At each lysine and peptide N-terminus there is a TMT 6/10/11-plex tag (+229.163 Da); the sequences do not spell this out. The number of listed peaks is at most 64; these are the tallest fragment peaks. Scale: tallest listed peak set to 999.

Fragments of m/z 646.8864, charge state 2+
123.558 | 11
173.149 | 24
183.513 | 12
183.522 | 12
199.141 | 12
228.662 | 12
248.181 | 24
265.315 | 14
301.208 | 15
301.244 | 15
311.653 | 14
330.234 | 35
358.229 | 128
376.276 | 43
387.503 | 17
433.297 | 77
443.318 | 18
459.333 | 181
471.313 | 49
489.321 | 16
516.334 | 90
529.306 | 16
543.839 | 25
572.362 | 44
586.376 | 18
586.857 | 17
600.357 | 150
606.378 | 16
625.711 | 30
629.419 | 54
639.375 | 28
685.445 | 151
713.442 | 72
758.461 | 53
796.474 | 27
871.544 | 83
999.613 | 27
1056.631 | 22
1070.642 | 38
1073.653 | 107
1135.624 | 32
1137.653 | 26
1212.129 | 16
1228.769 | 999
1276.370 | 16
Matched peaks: a1 (330.234), b1 (358.229), y1 (376.276), y2 (433.297), a2 (443.318), b2 (471.313), y3-CH4SO (516.334), a3 (572.362), b3 (600.357), y4-CH4SO (629.419), a4 (685.445), b4 (713.442), y5-CH4SO (758.461), b5-CH4SO (796.474), y6-CH4SO (871.544)
Call: QLEIM[Oxidation]GK (almost certain, 99%)
PTMs: oxidation on M5
Formula: C51[13C]8H103N11[15N]2O16S
Bonds covered: 6 of 6
Observed mass: 1291.758 Da

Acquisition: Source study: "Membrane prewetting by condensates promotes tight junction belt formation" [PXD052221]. Derived from Canis lupus familiaris. Conditions of this sample: strain: MDCK-II. Proteolysis was carried out with trypsin. The instrument used was Orbitrap Fusion Lumos.